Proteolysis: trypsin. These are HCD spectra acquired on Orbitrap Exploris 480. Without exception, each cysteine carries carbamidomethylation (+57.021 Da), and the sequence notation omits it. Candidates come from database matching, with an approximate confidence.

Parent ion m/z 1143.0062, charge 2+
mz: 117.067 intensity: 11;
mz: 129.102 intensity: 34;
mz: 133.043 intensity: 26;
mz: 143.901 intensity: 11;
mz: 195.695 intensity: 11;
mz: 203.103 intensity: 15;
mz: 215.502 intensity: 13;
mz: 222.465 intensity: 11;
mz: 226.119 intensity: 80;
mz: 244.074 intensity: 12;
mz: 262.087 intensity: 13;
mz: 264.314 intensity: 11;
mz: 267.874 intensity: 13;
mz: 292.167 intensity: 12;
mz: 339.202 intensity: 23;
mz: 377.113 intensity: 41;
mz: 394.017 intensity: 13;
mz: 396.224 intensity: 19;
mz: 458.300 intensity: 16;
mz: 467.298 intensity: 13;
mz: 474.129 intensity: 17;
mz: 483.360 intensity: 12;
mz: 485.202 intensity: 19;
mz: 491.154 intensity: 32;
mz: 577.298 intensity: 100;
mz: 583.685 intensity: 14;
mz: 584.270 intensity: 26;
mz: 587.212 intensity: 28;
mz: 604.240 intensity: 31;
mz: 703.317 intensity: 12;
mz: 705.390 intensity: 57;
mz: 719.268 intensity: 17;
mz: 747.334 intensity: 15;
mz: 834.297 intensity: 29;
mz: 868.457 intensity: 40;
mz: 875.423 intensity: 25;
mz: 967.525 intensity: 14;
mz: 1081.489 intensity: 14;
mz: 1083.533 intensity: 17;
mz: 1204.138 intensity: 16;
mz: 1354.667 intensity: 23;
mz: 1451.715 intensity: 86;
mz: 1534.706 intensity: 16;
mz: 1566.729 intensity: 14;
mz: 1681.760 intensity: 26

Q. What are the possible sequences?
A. CTDNLDDPSNADVYKPQLGY 99%

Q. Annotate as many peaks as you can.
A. 133.043: a1, 226.119: internal PQ, 244.074: b2-H2O, 262.087: b2, 292.167: internal YK, 339.202: internal PQL, 377.113: b3, 396.224: internal PQLG, 467.298: internal KPQL, 474.129: b4-NH3, 485.202: internal PSNAD, 491.154: b4, 577.298: y5, 584.270: internal PSNADV, 587.212: b5-NH3, 604.240: b5, 705.390: y6, 719.268: b6, 834.297: b7, 868.457: y7, 967.525: y8, 1354.667: y12, 1451.715: y13, 1566.729: y14, 1681.760: y15